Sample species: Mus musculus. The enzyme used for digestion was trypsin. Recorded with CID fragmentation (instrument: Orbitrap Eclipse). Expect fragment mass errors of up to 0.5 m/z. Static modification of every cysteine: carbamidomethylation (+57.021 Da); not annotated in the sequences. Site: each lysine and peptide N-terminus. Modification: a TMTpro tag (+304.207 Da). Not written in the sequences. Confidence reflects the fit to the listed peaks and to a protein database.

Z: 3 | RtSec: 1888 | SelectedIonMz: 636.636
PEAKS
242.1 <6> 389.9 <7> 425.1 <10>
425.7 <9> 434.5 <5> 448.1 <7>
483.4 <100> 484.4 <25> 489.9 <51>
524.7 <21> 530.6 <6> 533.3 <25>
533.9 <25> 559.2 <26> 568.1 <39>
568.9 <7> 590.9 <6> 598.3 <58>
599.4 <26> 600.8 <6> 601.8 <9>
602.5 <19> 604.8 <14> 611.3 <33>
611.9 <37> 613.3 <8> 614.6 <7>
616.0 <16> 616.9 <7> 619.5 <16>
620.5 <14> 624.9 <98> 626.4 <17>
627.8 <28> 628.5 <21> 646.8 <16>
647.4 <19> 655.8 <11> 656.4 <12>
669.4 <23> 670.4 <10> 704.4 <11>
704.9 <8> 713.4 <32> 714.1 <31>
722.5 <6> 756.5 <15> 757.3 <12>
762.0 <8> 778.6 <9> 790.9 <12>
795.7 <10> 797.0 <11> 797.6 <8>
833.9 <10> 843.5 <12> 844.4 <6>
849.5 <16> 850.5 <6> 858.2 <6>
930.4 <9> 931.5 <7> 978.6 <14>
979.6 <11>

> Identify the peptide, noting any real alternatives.
EAGSEAESSSADPGPGR
Match confidence: almost certain

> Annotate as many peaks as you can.
434.5 (b1), 483.4 (y5), 484.4 (y5 iso1), 489.9 (b7(2+)), 530.6 (y11(2+)), 533.3 (b8(2+)), 568.1 (b9-H2O(2+)), 598.3 (y6), 599.4 (y6 iso1), 611.3 (b10-H2O(2+)), 655.8 (b11(2+)), 669.4 (y7), 670.4 (y7 iso1), 704.4 (b12-H2O(2+)), 713.4 (b12(2+)), 756.5 (y8), 762.0 (b13(2+)), 778.6 (b5), 843.5 (y9), 844.4 (y9 iso1), 849.5 (b6), 850.5 (b6 iso1), 930.4 (y10), 978.6 (b7), 979.6 (b7 iso1)

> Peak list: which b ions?
b1, b5, b6, b7, b8, b11, b12 and b13.

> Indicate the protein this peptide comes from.
Ribosomal RNA processing protein 1 homolog A (Rrp1, P56183), residues 431 to 447.